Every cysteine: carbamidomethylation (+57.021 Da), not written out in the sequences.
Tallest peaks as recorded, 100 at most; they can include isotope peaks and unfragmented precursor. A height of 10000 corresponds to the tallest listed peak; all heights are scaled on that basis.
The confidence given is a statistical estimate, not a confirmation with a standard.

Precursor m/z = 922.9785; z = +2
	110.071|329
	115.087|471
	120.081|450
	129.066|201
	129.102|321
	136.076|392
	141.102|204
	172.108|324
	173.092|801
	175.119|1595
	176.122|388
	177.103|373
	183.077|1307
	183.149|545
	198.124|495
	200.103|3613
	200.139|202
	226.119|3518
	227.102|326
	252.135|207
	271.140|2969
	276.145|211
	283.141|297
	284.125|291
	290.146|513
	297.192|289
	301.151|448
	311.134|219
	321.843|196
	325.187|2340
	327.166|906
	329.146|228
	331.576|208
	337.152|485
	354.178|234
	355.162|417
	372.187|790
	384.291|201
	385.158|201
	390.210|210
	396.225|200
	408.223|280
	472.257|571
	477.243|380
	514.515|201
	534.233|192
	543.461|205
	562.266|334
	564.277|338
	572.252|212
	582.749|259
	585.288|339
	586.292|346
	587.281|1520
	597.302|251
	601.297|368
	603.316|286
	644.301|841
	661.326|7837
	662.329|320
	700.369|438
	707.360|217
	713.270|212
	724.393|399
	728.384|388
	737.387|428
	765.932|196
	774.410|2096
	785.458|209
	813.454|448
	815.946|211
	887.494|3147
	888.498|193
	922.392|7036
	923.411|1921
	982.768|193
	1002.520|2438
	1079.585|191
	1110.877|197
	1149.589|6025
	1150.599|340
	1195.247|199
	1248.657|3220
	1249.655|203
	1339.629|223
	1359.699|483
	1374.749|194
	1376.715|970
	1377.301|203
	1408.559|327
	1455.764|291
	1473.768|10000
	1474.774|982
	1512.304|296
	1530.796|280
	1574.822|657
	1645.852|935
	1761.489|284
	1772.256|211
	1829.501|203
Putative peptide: AQATPQVFDLLPSSSQR
Confidence: secure
Modified residues: none; Chemical formula: C80H129N23O27; Precursor mass error: -0.2 ppm; Explained intensity: 73%; Taxon: Homo sapiens
Labelled peaks: imm F (120.081) | a2 (172.108) | int AT (173.092) | y1 (175.119) | y1 iso1 (176.122) | b2-NH3 (183.077) | int PQ-CO (198.124) | b2 (200.103) | int PQ (226.119) | b3 (271.140) | int QAT-H2O (283.141) | int QAT (301.151) | int PQV (325.187) | int TPQ (327.166) | b4-H2O (354.178) | b4-NH3 (355.162) | b4 (372.187) | y3 (390.210) | int PQVF (472.257) | y4 (477.243) | y5 (564.277) | int PQVFD (587.281) | b6 (597.302) | y6-NH3 (644.301) | y6 (661.326) | y6 iso1 (662.329) | int PQVFDL (700.369) | y13-H2O++ (728.384) | y13++ (737.387) | y7 (774.410) | y8 (887.494) | y8 iso1 (888.498) | y9 (1002.520) | y10 (1149.589) | y10 iso1 (1150.599) | y11 (1248.657) | y11 iso1 (1249.655) | y12-NH3 (1359.699) | y12 (1376.715) | y13 (1473.768) | y13 iso1 (1474.774) | y14 (1574.822) | y15 (1645.852)

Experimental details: Source species: Homo sapiens. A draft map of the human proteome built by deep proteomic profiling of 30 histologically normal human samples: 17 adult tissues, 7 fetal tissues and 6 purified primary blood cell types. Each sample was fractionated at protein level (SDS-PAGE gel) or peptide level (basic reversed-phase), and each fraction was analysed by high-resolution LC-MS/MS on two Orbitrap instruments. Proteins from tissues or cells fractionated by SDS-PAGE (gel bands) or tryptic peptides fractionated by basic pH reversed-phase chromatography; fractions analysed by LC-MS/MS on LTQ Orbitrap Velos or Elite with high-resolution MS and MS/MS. Experimental condition: clinical group: histologically normal; time: adult; material: colon; extract: basic reversed-phase peptide fractionation; method: basic reversed-phase fractionation, LTQ Orbitrap Elite; fraction: 22. The technique used to fragment the peptides was HCD.